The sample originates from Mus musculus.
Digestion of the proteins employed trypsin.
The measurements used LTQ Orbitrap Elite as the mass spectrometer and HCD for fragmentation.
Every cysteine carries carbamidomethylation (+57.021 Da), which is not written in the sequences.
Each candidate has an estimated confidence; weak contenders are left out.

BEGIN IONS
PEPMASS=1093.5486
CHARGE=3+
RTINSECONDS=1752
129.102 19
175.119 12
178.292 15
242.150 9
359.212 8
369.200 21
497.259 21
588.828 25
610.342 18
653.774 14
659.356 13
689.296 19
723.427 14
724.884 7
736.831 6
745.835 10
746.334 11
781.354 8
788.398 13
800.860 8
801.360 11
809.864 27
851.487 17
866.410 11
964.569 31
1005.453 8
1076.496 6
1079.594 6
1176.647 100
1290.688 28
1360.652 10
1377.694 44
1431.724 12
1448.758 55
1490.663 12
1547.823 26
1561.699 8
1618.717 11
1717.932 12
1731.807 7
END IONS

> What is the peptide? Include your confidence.
KMVNSVEGCADDALAGLVASNPDLQLLQGHR, very high

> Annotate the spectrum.
1176.647: y10; 1448.758: y13; 964.569: y8; 1290.688: y11; 809.864: b16++; 1547.823: y14; 588.828: y10++; 369.200: y3; 497.259: y4; 689.296: b13++; 610.342: y5; 851.487: y7; 653.774: b12++; 723.427: y6; 659.356: b6; 788.398: b7; 1431.724: y13-NH3; 175.119: y1; 1717.932: y16; 1490.663: b14; 746.334: b14++ isotope; 866.410: b17++; 801.360: b16-H2O++ isotope; 1618.717: b16; 745.835: b14++; 242.150: internal-LQ; 800.860: b16-H2O++; 781.354: b15++; 1561.699: b15; 1005.453: b9; 359.212: b3; 724.884: y13++; 1731.807: b17; 1076.496: b10; 736.831: b14-H2O++; 1079.594: y9

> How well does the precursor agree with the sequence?
The deviation from the calculated m/z of 1093.5467 is +1.7 ppm.